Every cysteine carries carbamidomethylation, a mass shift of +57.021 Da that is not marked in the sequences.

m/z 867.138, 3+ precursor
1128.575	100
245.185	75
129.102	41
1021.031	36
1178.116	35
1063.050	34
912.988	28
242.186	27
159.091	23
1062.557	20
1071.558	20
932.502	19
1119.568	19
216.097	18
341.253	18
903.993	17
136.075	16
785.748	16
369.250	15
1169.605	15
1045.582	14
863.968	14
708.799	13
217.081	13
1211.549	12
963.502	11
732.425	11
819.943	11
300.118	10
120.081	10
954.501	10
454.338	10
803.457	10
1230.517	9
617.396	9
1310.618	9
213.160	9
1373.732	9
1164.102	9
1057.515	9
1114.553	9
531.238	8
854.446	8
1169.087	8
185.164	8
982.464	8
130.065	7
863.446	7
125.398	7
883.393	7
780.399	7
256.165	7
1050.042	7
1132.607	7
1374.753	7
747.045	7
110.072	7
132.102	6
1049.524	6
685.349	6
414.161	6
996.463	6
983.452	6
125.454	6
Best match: LKVLYDAEISQIHQSVTDTNVIL
Confidence: 0.99
Close rivals: nothing close
Elemental formula: C116H191N29O38
Theoretical neutral mass: 2598.3905 Da
Bond coverage: 18 of 22
Species: Homo sapiens
Stretches of unproven order: L1-K2, Q11-Q14
Ions assigned:
1128.58  b20^2
245.19  y2
1021.03  b18^2
1178.12  b21^2
1063.05  b19-17^2
912.99  b16^2
242.19  b2
1062.56  b19-18^2
1071.56  b19^2
932.50  b8
1119.57  b20-18^2
216.10  SQ internal
341.25  b3
903.99  b16-18^2
136.08  immonium Y
1169.61  b21-17^2
1045.58  b9
217.08  TD internal
963.50  b17^2
732.43  b6
819.94  b14^2
954.50  b17-18^2
454.34  b4
803.46  b7
617.40  b5
213.16  VL internal
854.45  b15-18^2
1169.09  b21-18^2
185.16  VL-28 internal
863.45  b15^2
1132.61  b10
110.07  immonium H
132.10  y1

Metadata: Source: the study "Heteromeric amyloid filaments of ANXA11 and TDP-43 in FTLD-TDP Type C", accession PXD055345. The sample was sourced from Homo sapiens. Recorded for this sample: material: prefrontal cortex, sarkosyl-insoluble filament extract; clinical group: FTLD-TDP type C; extract: sarkosyl-insoluble, chymotrypsin digest; fraction: 5. The proteins underwent chymotrypsin digestion. Tandem mass spectra were obtained on Q Exactive Plus by means of HCD fragmentation.